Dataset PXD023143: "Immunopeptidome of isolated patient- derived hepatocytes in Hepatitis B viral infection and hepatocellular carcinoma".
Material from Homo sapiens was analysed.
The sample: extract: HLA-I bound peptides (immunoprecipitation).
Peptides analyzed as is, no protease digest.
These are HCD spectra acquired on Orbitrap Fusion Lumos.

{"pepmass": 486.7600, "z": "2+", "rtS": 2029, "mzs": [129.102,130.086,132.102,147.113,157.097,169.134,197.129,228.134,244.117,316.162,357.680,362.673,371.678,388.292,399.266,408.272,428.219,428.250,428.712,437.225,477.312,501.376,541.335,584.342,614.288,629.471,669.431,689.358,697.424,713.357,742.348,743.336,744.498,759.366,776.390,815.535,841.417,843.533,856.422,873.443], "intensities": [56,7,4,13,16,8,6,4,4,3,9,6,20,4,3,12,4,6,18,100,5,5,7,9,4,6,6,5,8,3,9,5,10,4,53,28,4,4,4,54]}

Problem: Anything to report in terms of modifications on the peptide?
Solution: Modifications to report: none.

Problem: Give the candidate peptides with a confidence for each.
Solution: VPSDRGTQL
Match confidence: confident
Not ruled out: none

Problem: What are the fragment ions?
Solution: {"y8++": 437.225, "y8": 873.443, "y7": 776.390, "y8-NH3++": 428.712, "a2": 169.134, "b2": 197.129, "y6": 689.358, "internal-PSDRGT": 614.288, "y1": 132.102, "y8-H2O++": 428.219, "y7-NH3": 759.366, "b8": 841.417, "y8-NH3": 856.422, "b7": 713.357}
Another precursor seems to contribute: GVADKILKK/2 at m/z 486.32, with y1 147.113, b2 157.097, b3 228.134, y3 388.292, y4 501.376, b6 584.342, y5 629.471, b7 697.424, y6 744.498, y7 815.535